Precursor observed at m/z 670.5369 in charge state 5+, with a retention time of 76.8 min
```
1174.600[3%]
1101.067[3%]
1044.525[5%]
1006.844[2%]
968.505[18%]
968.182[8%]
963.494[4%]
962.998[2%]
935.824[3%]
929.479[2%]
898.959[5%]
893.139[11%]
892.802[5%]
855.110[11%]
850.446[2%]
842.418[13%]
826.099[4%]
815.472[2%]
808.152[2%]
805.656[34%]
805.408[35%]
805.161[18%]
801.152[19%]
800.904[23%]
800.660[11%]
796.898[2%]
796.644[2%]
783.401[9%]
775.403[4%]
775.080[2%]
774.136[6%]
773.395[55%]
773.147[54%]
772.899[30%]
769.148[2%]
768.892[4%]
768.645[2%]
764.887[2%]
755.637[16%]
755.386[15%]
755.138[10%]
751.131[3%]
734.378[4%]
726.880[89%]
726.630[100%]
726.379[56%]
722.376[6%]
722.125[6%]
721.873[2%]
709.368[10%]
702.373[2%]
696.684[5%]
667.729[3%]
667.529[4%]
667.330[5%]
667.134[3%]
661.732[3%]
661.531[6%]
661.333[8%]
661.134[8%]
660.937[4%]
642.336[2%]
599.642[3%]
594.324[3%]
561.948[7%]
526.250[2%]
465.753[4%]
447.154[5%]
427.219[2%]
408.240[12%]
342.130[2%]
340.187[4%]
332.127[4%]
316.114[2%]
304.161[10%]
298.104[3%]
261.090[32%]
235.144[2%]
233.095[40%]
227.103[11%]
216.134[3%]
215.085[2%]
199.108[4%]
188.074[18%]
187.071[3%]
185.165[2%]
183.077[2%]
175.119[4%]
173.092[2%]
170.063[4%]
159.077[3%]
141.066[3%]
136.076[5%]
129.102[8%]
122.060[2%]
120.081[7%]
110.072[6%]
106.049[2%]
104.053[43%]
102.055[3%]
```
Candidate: MEADPELSKFLYQLHETEKEDLIREER
Conf.: 0.99
Modified residues: none
Explained intensity: 30%
Measured neutral mass: 3347.648 Da
What each peak is: 102.055 = imm E, 104.053 = imm M, 110.072 = imm H, 120.081 = imm F, 136.076 = imm Y, 175.119 = y1, 233.095 = a2, 261.090 = b2, 298.104 = internal EAD-H2O, 304.161 = y2, 316.114 = internal EAD, 332.127 = b3, 340.187 = internal PEL, 342.130 = internal DPE, 408.240 = y6(2+), 427.219 = internal PELS, 447.154 = b4, 465.753 = y7(2+), 561.948 = y13(3+), 594.324 = y9(2+), 599.642 = y14(3+), 667.134 = p-NH3(5+), 667.330 = p-NH3(5+)+i, 667.529 = p-NH3(5+)+2i, 667.729 = p-NH3(5+)+3i, 696.684 = y16(3+), 709.368 = y11(2+), 734.378 = y17(3+), 764.887 = y12-H2O(2+), 783.401 = y18(3+), 815.472 = y6, 826.099 = y19(3+), 842.418 = y13(2+), 855.110 = y20(3+), 892.802 = y21(3+), 893.139 = y21(3+)+i, 898.959 = y14(2+), 935.824 = y22(3+), 962.998 = y15(2+), 963.494 = y15(2+)+i, 1044.525 = y16(2+), 1101.067 = y17(2+), 1174.600 = y18(2+)

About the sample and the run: The sample comes from Homo sapiens. The sample: extract: whole proteome; method: triplex SILAC (light/medium/heavy), basic reversed-phase fractionation, Q Exactive; silac mix: light DMSO, medium lenalidomide 1 uM, heavy lenalidomide 10 uM; fraction: 06. The protein sample was treated with trypsin for digestion. Fragmentation by HCD.